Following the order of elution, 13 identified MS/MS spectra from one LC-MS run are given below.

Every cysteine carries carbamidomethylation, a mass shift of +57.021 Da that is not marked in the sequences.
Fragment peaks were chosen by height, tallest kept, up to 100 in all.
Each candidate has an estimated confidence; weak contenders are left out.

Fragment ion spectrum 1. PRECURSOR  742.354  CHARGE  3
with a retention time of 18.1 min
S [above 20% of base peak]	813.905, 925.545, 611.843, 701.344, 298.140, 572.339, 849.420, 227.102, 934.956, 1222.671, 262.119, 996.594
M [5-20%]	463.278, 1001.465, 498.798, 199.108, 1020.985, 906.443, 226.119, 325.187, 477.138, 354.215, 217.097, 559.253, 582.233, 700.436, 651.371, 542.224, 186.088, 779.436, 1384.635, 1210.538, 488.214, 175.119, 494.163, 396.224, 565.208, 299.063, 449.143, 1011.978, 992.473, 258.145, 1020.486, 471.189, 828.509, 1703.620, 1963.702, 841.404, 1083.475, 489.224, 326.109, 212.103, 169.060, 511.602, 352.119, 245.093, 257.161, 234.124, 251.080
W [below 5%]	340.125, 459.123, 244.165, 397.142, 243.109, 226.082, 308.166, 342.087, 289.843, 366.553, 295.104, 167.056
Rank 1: ANGNGNAPQPFRPQQSEQER
Certainty: 90%
Formula: C91H141N33O33; Theoretical neutral mass: 2224.0370 Da
Fragment annotation: b2-NH3+ at 169.060, y1+ at 175.119, b2+ at 186.088, b3-NH3+ at 226.082, b3+ at 243.109, b4-NH3+ at 340.125, b5-NH3+ at 397.142, b7-NH3+ at 582.233, y11++ at 701.344, y13++ at 813.905, y14++ at 849.420, y15++ at 906.443, y16++ at 934.956, y8+ at 1001.465, y18-NH3++ at 1011.978, y18++ at 1020.486, y18++ isotope at 1020.985

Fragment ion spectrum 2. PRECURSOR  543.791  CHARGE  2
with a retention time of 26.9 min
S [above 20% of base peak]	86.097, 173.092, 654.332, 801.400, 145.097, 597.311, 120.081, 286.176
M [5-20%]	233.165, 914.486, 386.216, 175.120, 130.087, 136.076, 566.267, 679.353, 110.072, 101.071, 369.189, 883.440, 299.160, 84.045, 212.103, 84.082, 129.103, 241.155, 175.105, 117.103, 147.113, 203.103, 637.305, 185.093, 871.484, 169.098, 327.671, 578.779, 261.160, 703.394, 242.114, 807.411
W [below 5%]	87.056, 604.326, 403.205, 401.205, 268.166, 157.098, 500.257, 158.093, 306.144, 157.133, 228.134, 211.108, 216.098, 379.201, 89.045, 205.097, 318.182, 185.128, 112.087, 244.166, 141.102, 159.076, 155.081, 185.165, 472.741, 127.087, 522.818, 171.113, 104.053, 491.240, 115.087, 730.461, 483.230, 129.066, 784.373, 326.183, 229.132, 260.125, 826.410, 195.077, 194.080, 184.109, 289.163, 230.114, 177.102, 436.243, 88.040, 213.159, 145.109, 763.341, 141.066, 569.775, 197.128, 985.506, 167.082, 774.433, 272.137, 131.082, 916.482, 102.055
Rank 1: TALFGPNPNR
Certainty: 99%
Formula: C48H75N15O14; Theoretical neutral mass: 1085.5618 Da
Fragment annotation: imm L/I at 86.097, imm N at 87.056, imm R-NH3 at 112.087, imm F at 120.081, a2+ at 145.097, b2-H2O+ at 155.081, int. AL-CO at 157.133, y1-NH3+ at 158.093, b2+ at 173.092, y1+ at 175.120, int. FG-CO at 177.102, int. PN-CO at 184.109, int. AL at 185.128, int. FG at 205.097, int. PN at 212.103, int. LF-CO at 233.165, int. LF at 261.160, b3-H2O+ at 268.166, y2-NH3+ at 272.137, b3+ at 286.176, y2+ at 289.163, y5++ at 299.160, int. LFG at 318.182, y6++ at 327.671, y3-NH3+ at 369.189, y3+ at 386.216, y7++ at 401.205, y4-NH3+ at 483.230, y4+ at 500.257, y5+ at 597.311, y6-NH3+ at 637.305, y6+ at 654.332, y7-NH3+ at 784.373, y7+ at 801.400, y8+ at 914.486

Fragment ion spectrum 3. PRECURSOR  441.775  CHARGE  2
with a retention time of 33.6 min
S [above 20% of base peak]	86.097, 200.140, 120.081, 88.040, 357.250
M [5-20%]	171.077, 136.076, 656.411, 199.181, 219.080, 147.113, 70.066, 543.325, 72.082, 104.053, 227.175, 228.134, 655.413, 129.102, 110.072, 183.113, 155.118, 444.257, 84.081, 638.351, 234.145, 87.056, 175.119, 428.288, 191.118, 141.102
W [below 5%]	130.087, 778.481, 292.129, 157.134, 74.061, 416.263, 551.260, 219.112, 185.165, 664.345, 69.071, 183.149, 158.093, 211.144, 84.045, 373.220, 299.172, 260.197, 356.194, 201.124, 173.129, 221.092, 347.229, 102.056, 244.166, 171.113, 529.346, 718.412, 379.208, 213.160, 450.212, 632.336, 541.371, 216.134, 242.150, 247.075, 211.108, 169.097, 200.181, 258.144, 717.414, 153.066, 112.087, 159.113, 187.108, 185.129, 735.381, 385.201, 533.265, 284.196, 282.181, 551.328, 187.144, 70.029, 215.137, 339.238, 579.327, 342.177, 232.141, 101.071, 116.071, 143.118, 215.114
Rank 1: NINLAPLK
Certainty: 99%
Formula: C40H71N11O11; Theoretical neutral mass: 881.5335 Da
Fragment annotation: imm P at 70.066, imm K-NH3 at 84.081, imm L/I at 86.097, a1+ at 87.056, y1-H2O+ at 129.102, y1-NH3+ at 130.087, y1+ at 147.113, a2+ at 200.140, b2-NH3+ at 211.108, b2+ at 228.134, y2+ at 260.197, int. LAP at 282.181, int. NLA at 299.172, y3-H2O+ at 339.238, b3+ at 342.177, y3+ at 357.250, y4+ at 428.288, y5+ at 541.371, y6+ at 655.413

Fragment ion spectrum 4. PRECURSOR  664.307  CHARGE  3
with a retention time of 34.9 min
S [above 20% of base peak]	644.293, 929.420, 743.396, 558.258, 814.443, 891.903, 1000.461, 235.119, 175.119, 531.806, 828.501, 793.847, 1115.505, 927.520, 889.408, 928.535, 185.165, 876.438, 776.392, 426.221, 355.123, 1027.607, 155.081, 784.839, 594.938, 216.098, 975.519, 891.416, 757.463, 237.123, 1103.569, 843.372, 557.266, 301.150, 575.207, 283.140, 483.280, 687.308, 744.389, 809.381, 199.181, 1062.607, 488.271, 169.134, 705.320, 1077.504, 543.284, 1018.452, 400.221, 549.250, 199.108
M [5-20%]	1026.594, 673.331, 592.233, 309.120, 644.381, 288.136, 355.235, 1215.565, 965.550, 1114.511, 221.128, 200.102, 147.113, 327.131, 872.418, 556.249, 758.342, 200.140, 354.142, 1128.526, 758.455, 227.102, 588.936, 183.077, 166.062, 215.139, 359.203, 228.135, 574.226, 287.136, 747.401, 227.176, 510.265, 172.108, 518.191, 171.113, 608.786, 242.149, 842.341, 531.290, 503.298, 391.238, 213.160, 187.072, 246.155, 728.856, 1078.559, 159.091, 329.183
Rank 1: QAGDYGLASQAGEVSMGGHR
Certainty: 99%
Formula: C81H127N27O30S; Theoretical neutral mass: 1989.8963 Da
Fragment annotation: a2+ at 172.108, y1+ at 175.119, b2-NH3+ at 183.077, b2+ at 200.102, int. GLA at 242.149, int. ASQ at 287.136, int. GLAS at 329.183, b4-H2O+ at 354.142, b4-NH3+ at 355.123, int. LASQ at 400.221, y4+ at 426.221, b5-NH3+ at 518.191, y11-NH3++ at 556.249, y5+ at 557.266, b6-H2O+ at 574.226, b6-NH3+ at 575.207, b6+ at 592.233, y6+ at 644.293, b7-H2O+ at 687.308, b7+ at 705.320, y15++ at 728.856, b8-H2O+ at 758.342, y8+ at 872.418, y9+ at 929.420, y10+ at 1000.461, y11+ at 1128.526, y12+ at 1215.565

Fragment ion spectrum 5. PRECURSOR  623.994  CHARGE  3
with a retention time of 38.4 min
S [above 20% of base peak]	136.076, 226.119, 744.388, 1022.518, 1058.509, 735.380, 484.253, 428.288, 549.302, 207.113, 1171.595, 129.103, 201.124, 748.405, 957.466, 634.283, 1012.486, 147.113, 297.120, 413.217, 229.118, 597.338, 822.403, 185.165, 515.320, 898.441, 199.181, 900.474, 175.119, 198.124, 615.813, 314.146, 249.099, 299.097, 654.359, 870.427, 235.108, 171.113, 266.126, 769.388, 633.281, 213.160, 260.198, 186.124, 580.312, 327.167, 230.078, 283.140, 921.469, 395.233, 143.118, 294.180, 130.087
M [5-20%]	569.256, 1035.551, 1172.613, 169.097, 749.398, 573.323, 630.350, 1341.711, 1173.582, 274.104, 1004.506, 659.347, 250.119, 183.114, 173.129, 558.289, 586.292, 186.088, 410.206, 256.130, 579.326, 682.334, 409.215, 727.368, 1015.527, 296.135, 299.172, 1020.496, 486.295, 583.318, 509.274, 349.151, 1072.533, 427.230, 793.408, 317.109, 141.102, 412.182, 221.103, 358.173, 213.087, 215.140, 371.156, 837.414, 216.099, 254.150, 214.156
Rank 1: IDNSVGIITSTDAVAHEK
Certainty: 99%
Formula: C79H132N22O30; Theoretical neutral mass: 1868.9480 Da
Fragment annotation: y1-H2O+ at 129.103, y1-NH3+ at 130.087, y1+ at 147.113, a2+ at 201.124, y3++ at 207.113, b2+ at 229.118, int. DNS-H2O at 299.097, int. DNS at 317.109, int. NSVG at 358.173, b4-H2O+ at 412.182, y3+ at 413.217, y4+ at 484.253, a6+ at 558.289, b6-NH3+ at 569.256, y5+ at 583.318, b6+ at 586.292, y6+ at 654.359, b7-NH3+ at 682.334, y7+ at 769.388, y8+ at 870.427, y9+ at 957.466, y10+ at 1058.509, y11+ at 1171.595, y13+ at 1341.711
Probably co-isolated: QGQIVAVTGDGVNDSPALK [z=3] - b2+ at 186.088, y2+ at 260.198, b3+ at 314.146, b4+ at 427.230, y4+ at 428.288, y5+ at 515.320, b6+ at 597.338, y6+ at 630.350, y7+ at 744.388, y11+ at 1072.533, y12+ at 1173.582

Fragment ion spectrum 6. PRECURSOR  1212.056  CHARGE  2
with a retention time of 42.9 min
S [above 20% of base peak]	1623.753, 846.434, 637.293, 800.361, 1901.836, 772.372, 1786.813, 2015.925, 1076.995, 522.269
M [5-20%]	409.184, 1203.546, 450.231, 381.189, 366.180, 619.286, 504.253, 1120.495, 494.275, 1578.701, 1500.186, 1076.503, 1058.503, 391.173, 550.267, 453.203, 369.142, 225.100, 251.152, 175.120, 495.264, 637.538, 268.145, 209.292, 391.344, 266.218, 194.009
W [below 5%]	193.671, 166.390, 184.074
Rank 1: SPSHLDYPVSESYDGPLESTSR
Certainty: 90%
Formula: C104H155N27O40; Theoretical neutral mass: 2422.0925 Da
Fragment annotation: y1+ at 175.120, int. SH at 225.100, int. HL at 251.152, int. HLD at 366.180, a4+ at 381.189, b4-H2O+ at 391.173, b4+ at 409.184, y4+ at 450.231, a5+ at 494.275, b5-H2O+ at 504.253, b5+ at 522.269, int. PSHLD at 550.267, b6-H2O+ at 619.286, b6+ at 637.293, b7+ at 800.361, y8+ at 846.434, y19++ at 1076.503, parent-NH3++ at 1203.546, y15+ at 1623.753, y16+ at 1786.813, y17+ at 1901.836

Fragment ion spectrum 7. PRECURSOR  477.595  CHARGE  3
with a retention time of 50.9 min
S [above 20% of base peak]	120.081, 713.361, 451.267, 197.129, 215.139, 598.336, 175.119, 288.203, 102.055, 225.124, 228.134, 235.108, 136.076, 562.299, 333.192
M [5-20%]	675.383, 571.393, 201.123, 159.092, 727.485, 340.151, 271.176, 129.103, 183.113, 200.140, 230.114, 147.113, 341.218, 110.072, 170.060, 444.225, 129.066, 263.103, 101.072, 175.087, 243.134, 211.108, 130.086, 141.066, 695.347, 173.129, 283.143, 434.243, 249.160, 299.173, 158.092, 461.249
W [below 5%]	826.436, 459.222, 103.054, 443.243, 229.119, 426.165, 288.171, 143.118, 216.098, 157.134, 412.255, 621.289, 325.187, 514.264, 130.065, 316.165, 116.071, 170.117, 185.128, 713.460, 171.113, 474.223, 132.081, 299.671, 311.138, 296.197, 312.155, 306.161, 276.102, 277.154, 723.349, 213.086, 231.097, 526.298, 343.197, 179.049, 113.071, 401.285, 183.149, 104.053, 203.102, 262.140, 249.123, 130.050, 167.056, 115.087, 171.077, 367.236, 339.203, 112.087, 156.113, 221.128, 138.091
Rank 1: LNLANTEITQWK
Certainty: 90%
Formula: C64H103N17O20; Theoretical neutral mass: 1429.7565 Da
Fragment annotation: imm Q at 101.072, imm E at 102.055, y1-H2O+ at 129.103, y1-NH3+ at 130.086, y1+ at 147.113, imm W at 159.092, a2+ at 200.140, b2-NH3+ at 211.108, b2+ at 228.134, y2-NH3+ at 316.165, y2+ at 333.192, b3+ at 341.218, b4+ at 412.255, y3-H2O+ at 443.243, y3-NH3+ at 444.225, y3+ at 461.249, b5+ at 526.298, y4+ at 562.299, y5+ at 675.383

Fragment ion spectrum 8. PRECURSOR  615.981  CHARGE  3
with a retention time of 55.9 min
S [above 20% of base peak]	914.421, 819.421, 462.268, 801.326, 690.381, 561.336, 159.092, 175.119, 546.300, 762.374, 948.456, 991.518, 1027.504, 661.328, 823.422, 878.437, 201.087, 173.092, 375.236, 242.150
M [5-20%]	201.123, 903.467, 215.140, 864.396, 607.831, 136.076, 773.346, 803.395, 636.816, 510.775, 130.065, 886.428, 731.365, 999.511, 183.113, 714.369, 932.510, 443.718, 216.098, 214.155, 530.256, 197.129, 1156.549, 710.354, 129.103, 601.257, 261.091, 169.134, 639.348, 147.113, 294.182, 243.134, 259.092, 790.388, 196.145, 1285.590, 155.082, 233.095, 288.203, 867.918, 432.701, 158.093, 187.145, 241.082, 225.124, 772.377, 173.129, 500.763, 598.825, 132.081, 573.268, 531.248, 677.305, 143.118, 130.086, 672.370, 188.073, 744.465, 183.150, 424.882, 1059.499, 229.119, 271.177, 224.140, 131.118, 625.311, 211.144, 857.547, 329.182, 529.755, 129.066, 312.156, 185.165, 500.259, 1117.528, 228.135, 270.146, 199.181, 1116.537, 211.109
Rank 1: AEAERDELIEEVSSLR
Certainty: 99%
Formula: C76H128N22O31; Theoretical neutral mass: 1844.9116 Da
Fragment annotation: y1-NH3+ at 158.093, a2+ at 173.092, int. SL-CO at 173.129, y1+ at 175.119, int. SL-H2O at 183.113, b2+ at 201.087, int. SL at 201.123, int. EV-H2O at 211.109, int. EL-CO at 215.140, int. EL-H2O at 225.124, int. EV at 229.119, int. EE-H2O at 241.082, int. EL at 243.134, int. EE at 259.092, y2-NH3+ at 271.177, y2+ at 288.203, y3+ at 375.236, y4+ at 462.268, y5+ at 561.336, y11-NH3++ at 636.816, y6-H2O+ at 672.370, y6+ at 690.381, y7+ at 819.421, y14++ at 823.422, a8+ at 886.428, b8+ at 914.421, y8+ at 932.510, a9+ at 999.511, b9+ at 1027.504, b10+ at 1156.549, b11+ at 1285.590
Probably co-isolated: LQSQVTLQWTDGNTVR [z=3] - b2+ at 242.150, b3+ at 329.182, y5+ at 546.300, y6+ at 661.328, y7+ at 762.374, y8+ at 948.456

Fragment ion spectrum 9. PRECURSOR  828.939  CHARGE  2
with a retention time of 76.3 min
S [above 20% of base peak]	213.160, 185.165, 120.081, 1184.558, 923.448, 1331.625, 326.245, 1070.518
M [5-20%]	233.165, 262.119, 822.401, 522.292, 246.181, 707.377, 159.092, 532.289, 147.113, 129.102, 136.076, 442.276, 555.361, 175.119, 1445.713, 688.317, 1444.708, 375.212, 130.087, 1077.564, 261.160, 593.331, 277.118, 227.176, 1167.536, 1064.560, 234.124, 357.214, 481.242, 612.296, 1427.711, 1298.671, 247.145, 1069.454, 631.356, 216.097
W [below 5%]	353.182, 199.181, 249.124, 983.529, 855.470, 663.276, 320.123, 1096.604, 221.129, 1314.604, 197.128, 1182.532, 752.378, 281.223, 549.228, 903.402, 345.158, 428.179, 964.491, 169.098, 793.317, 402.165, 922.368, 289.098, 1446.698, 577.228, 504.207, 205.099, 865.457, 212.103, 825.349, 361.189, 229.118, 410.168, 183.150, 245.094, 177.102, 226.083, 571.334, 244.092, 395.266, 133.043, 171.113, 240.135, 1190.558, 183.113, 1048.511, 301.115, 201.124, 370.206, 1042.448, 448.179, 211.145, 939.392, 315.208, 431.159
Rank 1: VLLFNFTDNAFEVK
Certainty: 99%
Formula: C79H117N17O22; Theoretical neutral mass: 1655.8559 Da
Fragment annotation: imm F at 120.081, y1-H2O+ at 129.102, y1-NH3+ at 130.087, y1+ at 147.113, a2+ at 185.165, int. LL-CO at 199.181, int. EV-CO at 201.124, b2+ at 213.160, int. FT-CO at 221.129, int. LL at 227.176, int. EV at 229.118, int. LF-CO at 233.165, int. FN-CO at 234.124, y2+ at 246.181, int. FT at 249.124, int. LF at 261.160, int. FN at 262.119, int. FE at 277.118, int. DNA at 301.115, b3+ at 326.245, y3-H2O+ at 357.214, int. TDNA at 402.165, y4+ at 522.292, y5+ at 593.331, y6+ at 707.377, y7+ at 822.401, y8+ at 923.448, y9+ at 1070.518, y10-NH3+ at 1167.536, y10+ at 1184.558, y11-NH3+ at 1314.604, y11+ at 1331.625, y12+ at 1444.708, y12+ isotope at 1445.713

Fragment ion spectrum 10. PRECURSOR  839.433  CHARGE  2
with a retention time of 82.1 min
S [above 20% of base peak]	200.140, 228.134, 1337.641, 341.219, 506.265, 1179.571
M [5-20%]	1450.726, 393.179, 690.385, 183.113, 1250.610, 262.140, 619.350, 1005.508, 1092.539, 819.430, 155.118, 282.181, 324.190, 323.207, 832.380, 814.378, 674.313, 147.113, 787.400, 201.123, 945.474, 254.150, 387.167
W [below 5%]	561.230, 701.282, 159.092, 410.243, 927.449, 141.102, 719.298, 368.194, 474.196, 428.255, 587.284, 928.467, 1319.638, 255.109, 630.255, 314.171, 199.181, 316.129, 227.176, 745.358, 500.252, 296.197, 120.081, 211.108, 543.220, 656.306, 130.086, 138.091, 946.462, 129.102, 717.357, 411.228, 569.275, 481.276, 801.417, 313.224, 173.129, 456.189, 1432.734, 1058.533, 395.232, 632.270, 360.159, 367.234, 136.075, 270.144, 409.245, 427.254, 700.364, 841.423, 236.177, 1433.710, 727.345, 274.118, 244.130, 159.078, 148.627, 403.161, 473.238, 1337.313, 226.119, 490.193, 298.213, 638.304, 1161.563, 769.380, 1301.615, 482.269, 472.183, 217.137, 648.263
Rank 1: NLLSASSWEALLMDK
Certainty: 99%
Formula: C74H120N18O24S; Theoretical neutral mass: 1676.8444 Da
Fragment annotation: y1-H2O+ at 129.102, y1-NH3+ at 130.086, y1+ at 147.113, int. SA at 159.078, imm W at 159.092, int. LS-CO at 173.129, int. LS-H2O at 183.113, int. LL-CO at 199.181, a2+ at 200.140, int. LS at 201.123, b2-NH3+ at 211.108, int. LL at 227.176, b2+ at 228.134, y2-H2O+ at 244.130, y2+ at 262.140, int. SW at 274.118, int. ALL at 298.213, a3+ at 313.224, int. EAL at 314.171, int. WE at 316.129, b3-H2O+ at 323.207, b3-NH3+ at 324.190, b3+ at 341.219, int. LMD at 360.159, int. WEA at 387.167, y3+ at 393.179, int. SWE at 403.161, b4-H2O+ at 410.243, b4-NH3+ at 411.228, int. EALL at 427.254, b4+ at 428.255, int. SWEA at 474.196, b5-H2O+ at 481.276, int. SSWE at 490.193, int. WEAL at 500.252, y4+ at 506.265, y5+ at 619.350, y6+ at 690.385, y13-NH3++ at 717.357, y7-H2O+ at 801.417, y7+ at 819.430, b8-H2O+ at 841.423, y8+ at 1005.508, y9+ at 1092.539, y10-H2O+ at 1161.563, y10+ at 1179.571, y11+ at 1250.610, y12-H2O+ at 1319.638, y12+ at 1337.641, y13-NH3+ at 1433.710, y13+ at 1450.726

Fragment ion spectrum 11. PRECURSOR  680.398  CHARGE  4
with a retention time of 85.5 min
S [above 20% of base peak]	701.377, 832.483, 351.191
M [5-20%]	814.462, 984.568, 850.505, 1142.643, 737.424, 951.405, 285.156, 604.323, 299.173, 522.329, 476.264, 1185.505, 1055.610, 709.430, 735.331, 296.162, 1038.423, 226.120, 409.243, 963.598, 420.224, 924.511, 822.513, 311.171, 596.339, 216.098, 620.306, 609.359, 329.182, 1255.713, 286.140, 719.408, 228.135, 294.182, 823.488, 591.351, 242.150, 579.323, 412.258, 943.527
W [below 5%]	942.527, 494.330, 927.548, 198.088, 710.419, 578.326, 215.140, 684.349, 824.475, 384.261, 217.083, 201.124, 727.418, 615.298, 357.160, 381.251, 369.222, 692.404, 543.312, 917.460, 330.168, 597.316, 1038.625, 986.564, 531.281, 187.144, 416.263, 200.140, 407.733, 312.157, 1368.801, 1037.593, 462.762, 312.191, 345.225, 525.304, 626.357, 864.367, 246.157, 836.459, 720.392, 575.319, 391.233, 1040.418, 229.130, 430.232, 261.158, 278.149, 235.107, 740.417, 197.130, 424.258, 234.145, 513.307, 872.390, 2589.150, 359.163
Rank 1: LANITTINTLPPTLLSAGILPQMVAR
Certainty: 99%
Formula: C122H212N32O35S; Theoretical neutral mass: 2717.5514 Da
Fragment annotation: int. IT-CO at 187.144, int. IT-H2O at 197.130, int. NT-H2O at 198.088, int. NI-CO at 200.140, int. LS at 201.124, int. IT at 215.140, int. NT at 216.098, int. PQ at 226.120, int. NI at 228.135, y2-NH3+ at 229.130, int. AGI at 242.150, y2+ at 246.157, int. PPT-H2O at 278.149, int. TLP-H2O at 294.182, int. PPT at 296.162, b3+ at 299.173, int. NIT-H2O at 311.171, int. TLP at 312.191, int. NIT at 329.182, y3+ at 345.225, y6++ at 351.191, int. PQM at 357.160, int. GILP at 381.251, a4+ at 384.261, y7++ at 407.733, int. TLPP at 409.243, b4+ at 412.258, int. NITT at 430.232, y4+ at 476.264, b5+ at 513.307, int. PPTLL at 522.329, b6-H2O+ at 596.339, b6-NH3+ at 597.316, y5+ at 604.323, int. PPTLLS at 609.359, y6-NH3+ at 684.349, y6+ at 701.377, b7-H2O+ at 709.430, b7-NH3+ at 710.419, y7+ at 814.462, y16-H2O++ at 823.488, y16++ at 832.483, b9-H2O+ at 924.511, y8+ at 927.548, b9+ at 942.527, b9+ isotope at 943.527, y9+ at 984.568, b10-H2O+ at 1037.593, b10+ at 1055.610, y11+ at 1142.643, y12+ at 1255.713, y13+ at 1368.801

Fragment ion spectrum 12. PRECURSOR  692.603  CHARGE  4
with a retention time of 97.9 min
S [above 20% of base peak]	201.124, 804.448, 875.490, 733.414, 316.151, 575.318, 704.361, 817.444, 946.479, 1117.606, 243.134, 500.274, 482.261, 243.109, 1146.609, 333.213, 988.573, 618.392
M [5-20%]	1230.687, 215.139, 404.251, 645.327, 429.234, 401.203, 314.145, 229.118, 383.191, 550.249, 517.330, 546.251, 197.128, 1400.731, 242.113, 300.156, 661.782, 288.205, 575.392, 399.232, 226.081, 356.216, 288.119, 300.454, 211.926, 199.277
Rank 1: TVDIAYGGENGFNQAIELAADTLASVK
Certainty: 99%
Formula: C121H191N31O43; Theoretical neutral mass: 2766.3712 Da
Fragment annotation: int. TL-H2O at 197.128, b2+ at 201.124, int. TL at 215.139, int. DI at 229.118, int. NQ at 243.109, int. IE at 243.134, int. ADT at 288.119, int. DIA at 300.156, int. NQA at 314.145, b3+ at 316.151, y3+ at 333.213, int. ADTL at 401.203, y4+ at 404.251, b4+ at 429.234, b5-H2O+ at 482.261, b5+ at 500.274, y5+ at 517.330, y6+ at 618.392, b6-H2O+ at 645.327, y7+ at 733.414, y8+ at 804.448, y9+ at 875.490, y10+ at 988.573, y11+ at 1117.606, y12+ at 1230.687

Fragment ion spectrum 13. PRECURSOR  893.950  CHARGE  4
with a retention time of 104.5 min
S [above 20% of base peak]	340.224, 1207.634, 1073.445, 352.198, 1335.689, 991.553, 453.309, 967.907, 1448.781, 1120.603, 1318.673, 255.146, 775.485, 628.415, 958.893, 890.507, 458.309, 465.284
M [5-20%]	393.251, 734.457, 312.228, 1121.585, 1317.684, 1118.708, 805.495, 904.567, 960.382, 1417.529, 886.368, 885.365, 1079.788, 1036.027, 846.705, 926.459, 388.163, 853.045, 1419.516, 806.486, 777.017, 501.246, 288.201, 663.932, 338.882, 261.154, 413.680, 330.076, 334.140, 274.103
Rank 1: YSHIDMGGCSGDHPSVSFPNPLVTLVAGLVLPHV
Certainty: 90%
Formula: C160H246N42O47S2; Theoretical neutral mass: 3571.7592 Da
Fragment annotation: y2+ at 255.146, y3+ at 352.198, b3+ at 388.163, y4+ at 465.284, b4+ at 501.246, y7+ at 734.457, y8+ at 805.495, b17-H2O++ at 885.365, y9+ at 904.567, b18-H2O++ at 958.893, b18++ at 967.907, b20++ at 1073.445, y11+ at 1118.708, b13+ at 1417.529

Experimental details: The protease here was trypsin. The method of fragmentation was HCD.